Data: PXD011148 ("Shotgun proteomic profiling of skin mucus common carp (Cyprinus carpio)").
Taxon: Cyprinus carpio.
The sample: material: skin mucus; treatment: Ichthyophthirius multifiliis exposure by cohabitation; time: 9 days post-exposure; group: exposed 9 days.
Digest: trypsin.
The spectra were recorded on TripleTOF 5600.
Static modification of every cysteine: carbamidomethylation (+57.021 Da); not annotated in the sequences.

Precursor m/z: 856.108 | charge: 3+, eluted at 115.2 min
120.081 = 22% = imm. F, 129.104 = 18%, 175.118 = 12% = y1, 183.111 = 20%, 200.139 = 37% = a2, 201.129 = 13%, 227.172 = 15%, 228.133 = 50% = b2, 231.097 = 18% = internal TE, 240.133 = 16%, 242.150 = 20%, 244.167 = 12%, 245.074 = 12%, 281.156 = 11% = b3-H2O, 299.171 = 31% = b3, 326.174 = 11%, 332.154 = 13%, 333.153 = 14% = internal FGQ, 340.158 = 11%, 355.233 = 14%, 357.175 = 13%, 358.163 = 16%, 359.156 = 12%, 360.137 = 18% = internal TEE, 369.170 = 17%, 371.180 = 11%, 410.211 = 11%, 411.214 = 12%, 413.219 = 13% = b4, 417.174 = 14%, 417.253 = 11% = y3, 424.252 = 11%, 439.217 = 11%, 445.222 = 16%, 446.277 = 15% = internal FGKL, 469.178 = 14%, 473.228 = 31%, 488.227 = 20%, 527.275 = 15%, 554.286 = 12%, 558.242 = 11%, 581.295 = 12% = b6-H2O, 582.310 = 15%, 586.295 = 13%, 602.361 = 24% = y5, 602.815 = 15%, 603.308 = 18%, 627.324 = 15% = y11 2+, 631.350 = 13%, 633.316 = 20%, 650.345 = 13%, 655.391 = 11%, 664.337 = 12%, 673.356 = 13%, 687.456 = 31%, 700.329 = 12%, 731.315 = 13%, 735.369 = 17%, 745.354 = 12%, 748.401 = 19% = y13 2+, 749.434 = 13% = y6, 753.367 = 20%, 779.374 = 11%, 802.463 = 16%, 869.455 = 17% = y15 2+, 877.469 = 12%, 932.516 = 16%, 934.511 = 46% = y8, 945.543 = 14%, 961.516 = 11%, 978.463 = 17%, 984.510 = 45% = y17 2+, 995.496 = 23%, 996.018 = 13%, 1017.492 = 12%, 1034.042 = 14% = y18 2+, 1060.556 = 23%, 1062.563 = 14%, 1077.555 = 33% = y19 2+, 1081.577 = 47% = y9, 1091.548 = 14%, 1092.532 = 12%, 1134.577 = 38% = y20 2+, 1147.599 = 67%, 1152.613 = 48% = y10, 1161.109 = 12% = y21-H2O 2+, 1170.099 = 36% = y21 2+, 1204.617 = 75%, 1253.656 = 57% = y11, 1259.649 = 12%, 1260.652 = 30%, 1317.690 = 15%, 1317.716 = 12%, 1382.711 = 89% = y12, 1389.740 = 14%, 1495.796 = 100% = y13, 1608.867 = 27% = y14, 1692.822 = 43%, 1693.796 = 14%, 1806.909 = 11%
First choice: NLANSVTEEILETAFGQFGKLER
Probability correct: 0.99
Mods: none | Molecular formula: C113H180N30O38 | Bond coverage: 17 of 22 | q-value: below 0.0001 | Observed mass: 2565.302 Da